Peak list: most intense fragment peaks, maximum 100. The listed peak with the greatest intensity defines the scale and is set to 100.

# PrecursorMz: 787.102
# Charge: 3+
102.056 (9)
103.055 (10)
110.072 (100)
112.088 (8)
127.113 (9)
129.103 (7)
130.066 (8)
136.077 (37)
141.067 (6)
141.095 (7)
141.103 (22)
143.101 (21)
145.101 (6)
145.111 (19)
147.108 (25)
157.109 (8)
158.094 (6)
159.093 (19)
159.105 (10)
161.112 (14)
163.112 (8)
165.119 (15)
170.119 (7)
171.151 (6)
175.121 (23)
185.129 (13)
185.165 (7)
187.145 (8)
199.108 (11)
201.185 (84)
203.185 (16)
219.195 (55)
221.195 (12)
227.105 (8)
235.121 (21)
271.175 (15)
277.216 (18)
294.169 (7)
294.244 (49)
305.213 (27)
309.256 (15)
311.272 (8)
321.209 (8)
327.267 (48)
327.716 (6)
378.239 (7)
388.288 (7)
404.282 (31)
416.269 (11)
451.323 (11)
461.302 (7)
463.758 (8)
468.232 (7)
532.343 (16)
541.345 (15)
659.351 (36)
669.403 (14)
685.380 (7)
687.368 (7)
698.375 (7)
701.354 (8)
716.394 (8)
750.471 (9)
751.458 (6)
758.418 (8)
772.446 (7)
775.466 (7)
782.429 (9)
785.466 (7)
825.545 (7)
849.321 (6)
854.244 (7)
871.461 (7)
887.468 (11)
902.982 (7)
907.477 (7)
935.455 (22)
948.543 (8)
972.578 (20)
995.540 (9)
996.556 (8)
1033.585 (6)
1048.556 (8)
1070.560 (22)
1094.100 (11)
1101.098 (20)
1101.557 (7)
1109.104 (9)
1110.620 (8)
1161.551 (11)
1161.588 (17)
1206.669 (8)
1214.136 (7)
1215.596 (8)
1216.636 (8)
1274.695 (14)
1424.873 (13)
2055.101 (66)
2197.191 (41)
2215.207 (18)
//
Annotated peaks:
175.121,y1
1424.873,y9
1033.585,y14^2
294.169,b2
701.354,b5
935.455,b7
468.232,b7^2
1161.551,b9
157.109,y1-H2O
158.094,y1-NH3
102.056,E immonium
110.072,H immonium
112.088,R-NH3 immonium
136.077,Y immonium
305.213,intact tag
Suggested sequence: RHPYFYAPELLFFAK[iTRAQ8plex]R (confidence 45%)

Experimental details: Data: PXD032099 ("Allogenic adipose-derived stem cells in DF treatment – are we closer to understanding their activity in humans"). Source organism: Homo sapiens. The enzyme used for digestion was trypsin. Data were collected on Q Exactive. Multiply charged fragments may be listed at their singly charged m/z, since the data were charge-deconvoluted.